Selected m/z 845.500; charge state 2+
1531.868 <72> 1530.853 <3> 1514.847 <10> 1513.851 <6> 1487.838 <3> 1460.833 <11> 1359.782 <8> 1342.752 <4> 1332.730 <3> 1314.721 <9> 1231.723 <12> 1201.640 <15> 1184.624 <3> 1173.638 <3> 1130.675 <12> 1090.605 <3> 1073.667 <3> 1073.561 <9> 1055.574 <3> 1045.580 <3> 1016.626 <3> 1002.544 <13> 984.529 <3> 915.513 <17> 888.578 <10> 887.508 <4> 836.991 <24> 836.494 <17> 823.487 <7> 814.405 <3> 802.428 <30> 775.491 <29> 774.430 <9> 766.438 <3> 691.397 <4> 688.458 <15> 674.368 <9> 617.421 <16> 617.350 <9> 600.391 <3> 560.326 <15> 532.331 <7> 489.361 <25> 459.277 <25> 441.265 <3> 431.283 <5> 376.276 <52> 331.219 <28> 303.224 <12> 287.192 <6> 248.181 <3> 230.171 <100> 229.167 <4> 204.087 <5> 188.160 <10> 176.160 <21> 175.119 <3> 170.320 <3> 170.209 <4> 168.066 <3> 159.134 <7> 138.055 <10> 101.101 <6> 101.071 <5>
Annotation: 376.276 = y1 +K[TMT6plex], 489.361 = y2 +L, 617.421 = y3 +Q, 688.458 = y4 +A, 775.491 = y5 +S, 888.578 = y6 +I, 1016.626 = y7 +Q, 1130.675 = y9 +GG, 1231.723 = y10 +T, 1359.782 = y11 +Q, 331.219 = b1 +[TMT6plex]-T, 459.277 = b2 +Q, 560.326 = b3 +T, 617.350 = b4 +G, 674.368 = b5 +G, 802.428 = b6 +Q, 915.513 = b7 +I, 1002.544 = b8 +S, 1201.640 = b10 +AQ, 1314.721 = b11 +L, 600.391 = y3-NH3, 1342.752 = y11-NH3, 441.265 = b2-H2O, 984.529 = b8-H2O, 1055.574 = b9-H2O, 1184.624 = b10-NH3, 303.224 = a1, 431.283 = a2, 532.331 = a3, 774.430 = a6, 1173.638 = a10, 836.494 = precursor-H2O²⁺, 836.991 = precursor-NH3²⁺, 101.071 = Imm-Q, 230.171 = intact tag
Best candidate: [TMT6plex]-TQTGGQISAQLK[TMT6plex]
Probability correct: 0.99
Theoretical neutral mass: 1688.9827 Da; Cleavages seen: 11 of 11; Protein: pancreatic elastase (tgm5l, I3JIE9); Protein positions: 181-192; Species: Oreochromis niloticus

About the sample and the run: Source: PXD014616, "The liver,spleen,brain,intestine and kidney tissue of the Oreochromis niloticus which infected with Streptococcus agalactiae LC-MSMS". In terms of species, the sample is from Oreochromis niloticus niloticus. Sample details: fraction: 5. Digestion: trypsin. Precursors were fragmented using HCD; instrument: Q Exactive.